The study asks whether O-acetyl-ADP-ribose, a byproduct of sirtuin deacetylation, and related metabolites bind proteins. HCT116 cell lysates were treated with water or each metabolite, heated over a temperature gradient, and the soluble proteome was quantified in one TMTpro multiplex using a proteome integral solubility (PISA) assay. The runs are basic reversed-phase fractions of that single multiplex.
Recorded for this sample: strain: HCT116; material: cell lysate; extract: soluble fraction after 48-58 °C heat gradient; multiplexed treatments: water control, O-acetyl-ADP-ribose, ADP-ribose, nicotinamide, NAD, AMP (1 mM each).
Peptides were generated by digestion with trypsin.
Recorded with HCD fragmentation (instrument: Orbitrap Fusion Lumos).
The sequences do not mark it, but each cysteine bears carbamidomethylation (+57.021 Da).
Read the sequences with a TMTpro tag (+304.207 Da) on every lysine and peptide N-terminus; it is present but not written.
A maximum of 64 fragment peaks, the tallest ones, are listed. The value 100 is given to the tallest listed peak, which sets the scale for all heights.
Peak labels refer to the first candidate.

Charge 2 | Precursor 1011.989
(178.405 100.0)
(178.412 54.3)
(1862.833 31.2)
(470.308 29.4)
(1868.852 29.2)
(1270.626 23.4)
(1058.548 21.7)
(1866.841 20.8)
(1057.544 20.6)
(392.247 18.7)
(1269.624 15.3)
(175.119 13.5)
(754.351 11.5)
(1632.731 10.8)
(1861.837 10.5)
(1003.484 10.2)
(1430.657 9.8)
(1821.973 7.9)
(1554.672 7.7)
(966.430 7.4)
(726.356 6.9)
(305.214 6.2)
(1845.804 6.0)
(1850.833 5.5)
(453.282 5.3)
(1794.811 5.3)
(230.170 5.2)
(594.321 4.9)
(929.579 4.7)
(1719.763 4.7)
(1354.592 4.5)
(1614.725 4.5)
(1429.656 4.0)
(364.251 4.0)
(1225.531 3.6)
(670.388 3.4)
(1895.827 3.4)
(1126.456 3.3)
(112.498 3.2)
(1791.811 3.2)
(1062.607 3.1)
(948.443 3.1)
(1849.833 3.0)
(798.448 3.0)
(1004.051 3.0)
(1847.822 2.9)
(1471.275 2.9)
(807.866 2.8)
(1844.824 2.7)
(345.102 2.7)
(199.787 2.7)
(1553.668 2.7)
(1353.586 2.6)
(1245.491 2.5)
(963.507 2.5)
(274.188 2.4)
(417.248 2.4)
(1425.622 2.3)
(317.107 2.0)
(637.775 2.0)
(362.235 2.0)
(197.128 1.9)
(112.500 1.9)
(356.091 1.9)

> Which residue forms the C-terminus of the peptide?
Arginine [R].

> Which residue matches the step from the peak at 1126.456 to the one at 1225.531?
The separation is 99.075, consistent with valine (V) at residue mass 99.068.

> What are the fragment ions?
175.12	y1
274.19	y2
305.21	tag ion
364.25	a1
392.25	b1
453.28	y4-NH3
470.31	y4
594.32	b2
670.39	y6
726.36	a3
754.35	b3
798.45	y7
966.43	b5
1003.48	parent-NH3++
1057.54	y9
1058.55	y9 isotope
1126.46	b6
1225.53	b7
1269.62	y11
1270.63	y11 isotope
1353.59	b8
1429.66	y12
1553.67	b10

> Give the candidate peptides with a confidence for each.
SW(ox)CPDCVQAEPVVR
Match probability: 90%

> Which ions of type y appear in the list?
y1, y2, y4, y6, y7, y9, y11 and y12.

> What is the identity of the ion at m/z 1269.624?
At m/z 1269.624 the ion is y11, which denotes the last 11 residues (PDCVQAEPVVR), charge 1+.